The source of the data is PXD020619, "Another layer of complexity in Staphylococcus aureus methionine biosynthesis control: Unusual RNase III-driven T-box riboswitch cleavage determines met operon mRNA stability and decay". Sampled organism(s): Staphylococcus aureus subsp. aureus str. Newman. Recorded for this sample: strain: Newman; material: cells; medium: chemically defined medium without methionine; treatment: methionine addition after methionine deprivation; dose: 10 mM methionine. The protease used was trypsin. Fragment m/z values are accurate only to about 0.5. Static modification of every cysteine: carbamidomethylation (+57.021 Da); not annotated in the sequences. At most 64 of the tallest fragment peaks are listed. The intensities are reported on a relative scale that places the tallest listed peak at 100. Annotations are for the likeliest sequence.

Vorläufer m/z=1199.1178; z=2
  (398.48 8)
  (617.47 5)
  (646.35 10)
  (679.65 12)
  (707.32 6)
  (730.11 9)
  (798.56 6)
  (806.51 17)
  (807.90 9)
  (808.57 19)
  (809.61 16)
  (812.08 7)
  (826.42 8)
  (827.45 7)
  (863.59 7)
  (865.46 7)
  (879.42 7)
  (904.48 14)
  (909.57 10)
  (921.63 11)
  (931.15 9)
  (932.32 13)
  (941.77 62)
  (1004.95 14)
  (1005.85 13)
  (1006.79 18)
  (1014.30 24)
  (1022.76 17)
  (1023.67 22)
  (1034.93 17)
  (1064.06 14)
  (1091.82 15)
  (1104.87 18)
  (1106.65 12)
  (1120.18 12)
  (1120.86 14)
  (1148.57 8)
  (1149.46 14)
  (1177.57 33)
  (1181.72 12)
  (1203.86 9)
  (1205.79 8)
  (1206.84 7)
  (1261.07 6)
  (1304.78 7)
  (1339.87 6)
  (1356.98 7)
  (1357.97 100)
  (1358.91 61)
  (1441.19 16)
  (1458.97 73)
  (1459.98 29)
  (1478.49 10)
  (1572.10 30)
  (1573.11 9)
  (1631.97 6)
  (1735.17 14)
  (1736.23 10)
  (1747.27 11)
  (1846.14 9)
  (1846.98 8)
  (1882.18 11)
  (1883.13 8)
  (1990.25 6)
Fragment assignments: 646.35 [b7-NH3] | 730.11 [y13++] | 798.56 [a8] | 808.57 [b8-H2O] | 826.42 [b8] | 909.57 [y8] | 921.63 [b9-H2O] | 941.77 [y16++] | 1006.79 [y9-NH3] | 1022.76 [b10-H2O] | 1023.67 [y9 or b10-NH3] | 1034.93 [y18++] | 1091.82 [y19++] | 1120.18 [y20++] | 1261.07 [y11] | 1339.87 [y12-H2O] | 1356.98 [b13-H2O] | 1357.97 [y12] | 1358.91 [y12 isotope] | 1458.97 [y13] | 1459.98 [y13 isotope] | 1572.10 [y14] | 1573.11 [y14 isotope] | 1735.17 [y15] | 1736.23 [y15 isotope] | 1846.14 [b17] | 1846.98 [b17 isotope] | 1882.18 [y16] | 1883.13 [y16 isotope]
Rank 1: TGGNADFYITPTK[Label:13C(6)15N(2)]NEEVQAVVK[Label:13C(6)15N(2)]
Est. probability: 0.99
Alternatives: n/a
PTMs: a heavy SILAC label on K13 and a heavy SILAC label on K22
Formula: C93[13C]12H165N23[15N]4O36
Precursor mass error: +0.7 ppm
Backbone bonds with an ion: 11 of 21
From protein: UDP-N-acetylenolpyruvoylglucosamine reductase (murB, A6QF47)
Taxon: Staphylococcus aureus